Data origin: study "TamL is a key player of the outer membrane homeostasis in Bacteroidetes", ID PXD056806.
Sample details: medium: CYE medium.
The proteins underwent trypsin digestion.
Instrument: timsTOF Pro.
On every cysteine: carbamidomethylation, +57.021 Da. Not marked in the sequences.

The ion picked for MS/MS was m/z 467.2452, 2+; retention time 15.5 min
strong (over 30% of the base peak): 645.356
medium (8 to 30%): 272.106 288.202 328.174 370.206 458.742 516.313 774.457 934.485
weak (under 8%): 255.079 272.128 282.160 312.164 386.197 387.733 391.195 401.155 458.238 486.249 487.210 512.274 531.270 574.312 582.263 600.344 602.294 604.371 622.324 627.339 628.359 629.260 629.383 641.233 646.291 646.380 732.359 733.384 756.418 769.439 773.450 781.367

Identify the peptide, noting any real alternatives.
CKELDLR, probability 0.99

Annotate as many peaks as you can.
288.202,y2
516.313,y4
645.356,y5
773.450,y6
646.291,b5
627.339,y5-H2O
756.418,y6-NH3
272.106,b2-NH3
629.260,b5-NH3
458.238,precursor-H2O++

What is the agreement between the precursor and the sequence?
theoretical_mz=467.2448; error=+1.0 ppm.

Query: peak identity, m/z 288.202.
The peak at m/z 288.202 belongs to y2, i.e. the last 2 residues (LR), charge 1+.